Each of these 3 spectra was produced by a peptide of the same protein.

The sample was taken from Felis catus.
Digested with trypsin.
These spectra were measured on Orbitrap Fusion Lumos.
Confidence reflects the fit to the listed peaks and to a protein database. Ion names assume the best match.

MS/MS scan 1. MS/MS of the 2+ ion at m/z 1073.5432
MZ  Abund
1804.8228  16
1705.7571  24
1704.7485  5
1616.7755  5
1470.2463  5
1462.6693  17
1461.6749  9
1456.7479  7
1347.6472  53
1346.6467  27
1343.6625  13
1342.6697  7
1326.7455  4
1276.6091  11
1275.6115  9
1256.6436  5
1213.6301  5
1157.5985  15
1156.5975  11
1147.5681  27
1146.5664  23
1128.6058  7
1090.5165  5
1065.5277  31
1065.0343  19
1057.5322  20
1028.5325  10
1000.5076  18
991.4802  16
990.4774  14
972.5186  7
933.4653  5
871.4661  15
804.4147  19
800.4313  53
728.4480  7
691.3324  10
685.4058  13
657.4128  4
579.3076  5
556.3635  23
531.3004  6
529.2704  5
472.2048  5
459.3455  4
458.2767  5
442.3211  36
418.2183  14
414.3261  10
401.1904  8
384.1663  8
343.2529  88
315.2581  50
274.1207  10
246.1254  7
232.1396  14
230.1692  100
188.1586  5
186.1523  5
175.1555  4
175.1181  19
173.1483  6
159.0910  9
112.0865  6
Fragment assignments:
y1 175.1181
y2 232.1396
y3 418.2183
y4 531.3004
y5 691.3324
y6 804.4147
y7 933.4653
y8 990.4774
y10 1146.5664
y11 1275.6115
y12 1346.6467
y13 1461.6749
y15 1704.7485
b1 343.2529
b2 442.3211
b3 556.3635
b4 685.4058
b5 800.4313
b6 871.4661
b7 1000.5076
b8 1057.5322
b9 1156.5975
b10 1213.6301
b11 1342.6697
y3-17 401.1904
a1 315.2581
a2 414.3261
a4 657.4128
a7 972.5186
a9 1128.6058
precursor-17^2+ 1065.0343
int. IC[+57.0215]-28 246.1254
int. IC[+57.0215] 274.1207
R-17 immonium 112.0865
W immonium 159.0910
cleaved tag 230.1692
y8 iso1 991.4802
precursor-17^2+ iso1 1065.5277
y10 iso1 1147.5681
b9 iso1 1157.5985
y11 iso1 1276.6091
Matches:
* [+229.1629]-LVNEDAEGVGEIC[+57.0215]LWGR, 0.99

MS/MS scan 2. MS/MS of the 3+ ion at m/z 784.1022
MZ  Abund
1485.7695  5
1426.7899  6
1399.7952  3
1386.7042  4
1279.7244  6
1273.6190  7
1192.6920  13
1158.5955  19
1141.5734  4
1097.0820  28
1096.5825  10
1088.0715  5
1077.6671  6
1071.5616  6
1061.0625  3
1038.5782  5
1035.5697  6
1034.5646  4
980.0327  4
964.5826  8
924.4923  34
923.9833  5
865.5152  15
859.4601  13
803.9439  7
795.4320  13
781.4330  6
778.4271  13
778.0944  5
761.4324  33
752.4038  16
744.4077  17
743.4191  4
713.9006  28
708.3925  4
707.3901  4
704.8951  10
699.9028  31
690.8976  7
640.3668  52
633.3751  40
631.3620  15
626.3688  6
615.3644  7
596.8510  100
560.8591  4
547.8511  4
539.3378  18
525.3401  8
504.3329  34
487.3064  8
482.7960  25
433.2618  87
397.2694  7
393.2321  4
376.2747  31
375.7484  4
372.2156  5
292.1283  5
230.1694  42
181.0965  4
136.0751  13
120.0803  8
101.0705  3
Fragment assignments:
y1 376.2747
y2 504.3329
y3 633.3751
y4 761.4324
y5 924.4923
y6 1071.5616
y7 1158.5955
y8 1273.6190
y9 1386.7042
y10 1485.7695
b1 393.2321
b2^2+ 375.7484
b3 865.5152
b3^2+ 433.2618
b4 964.5826
b4^2+ 482.7960
b5 1077.6671
b5^2+ 539.3378
b6 1192.6920
b6^2+ 596.8510
b7 1279.7244
b7^2+ 640.3668
b8 1426.7899
b8^2+ 713.9006
b9^2+ 795.4320
b10^2+ 859.4601
b11^2+ 923.9833
y2-17 487.3064
y3-18 615.3644
y4-18 743.4191
y4-17 744.4077
y4-18^2+ 372.2156
y7-17 1141.5734
b7-18^2+ 631.3620
b8-18^2+ 704.8951
precursor-18^3+ 778.0944
precursor-17^3+ 778.4271
int. YQ 292.1283
Q immonium 101.0705
F immonium 120.0803
Y immonium 136.0751
cleaved tag 230.1694
Matches:
* [+229.1629]-YK[+229.1629]DVIDSFYQEQK[+229.1629], 0.99

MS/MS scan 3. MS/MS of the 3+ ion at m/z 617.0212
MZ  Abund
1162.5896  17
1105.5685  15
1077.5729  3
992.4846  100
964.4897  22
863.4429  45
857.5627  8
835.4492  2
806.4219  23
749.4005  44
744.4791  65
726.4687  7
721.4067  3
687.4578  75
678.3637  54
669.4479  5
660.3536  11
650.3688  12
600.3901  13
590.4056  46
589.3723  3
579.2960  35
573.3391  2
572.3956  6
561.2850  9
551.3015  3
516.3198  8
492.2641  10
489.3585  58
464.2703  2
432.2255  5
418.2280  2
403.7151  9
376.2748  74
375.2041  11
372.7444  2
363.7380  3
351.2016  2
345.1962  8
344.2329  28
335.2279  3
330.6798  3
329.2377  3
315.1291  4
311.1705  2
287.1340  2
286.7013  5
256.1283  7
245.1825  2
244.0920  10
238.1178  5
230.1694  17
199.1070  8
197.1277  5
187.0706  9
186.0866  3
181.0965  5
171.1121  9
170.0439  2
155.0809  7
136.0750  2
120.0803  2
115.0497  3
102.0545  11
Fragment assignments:
y1 376.2748
y2 489.3585
y2^2+ 245.1825
y3 590.4056
y4 687.4578
y4^2+ 344.2329
y5 744.4791
y5^2+ 372.7444
y6 857.5627
b1 345.1962
b2 492.2641
b3 579.2960
b4 678.3637
b5 749.4005
b6 806.4219
b7 863.4429
b8 992.4846
b9 1105.5685
b10 1162.5896
y3-18 572.3956
y3-18^2+ 286.7013
y4-18 669.4479
y4-18^2+ 335.2279
y5-18 726.4687
y5-18^2+ 363.7380
b3-18 561.2850
b4-18 660.3536
a2 464.2703
a3 551.3015
a4 650.3688
a5 721.4067
a7 835.4492
a8 964.4897
a9 1077.5729
int. GG 115.0497
int. GP 155.0809
int. VA 171.1121
int. PT-18 181.0965
int. AGG 186.0866
int. GE 187.0706
int. PT 199.1070
int. GPT-18 238.1178
int. GGE 244.0920
int. GPT 256.1283
int. AGGE 315.1291
E immonium 102.0545
F immonium 120.0803
cleaved tag 230.1694
Matches:
* [+229.1629]-DFSVAGGELGPTLK[+229.1629], 0.99

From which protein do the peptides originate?
Long-chain-fatty-acid--CoA ligase ACSBG1 (ACSBG1, A0ABI7Z3X1).

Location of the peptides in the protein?
LVNEDAEGVGEICLWGR (575-591), DFSVAGGELGPTLK (756-769), YKDVIDSFYQEQK (779-791).

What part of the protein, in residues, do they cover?
6%, that is 44 of 792 residues.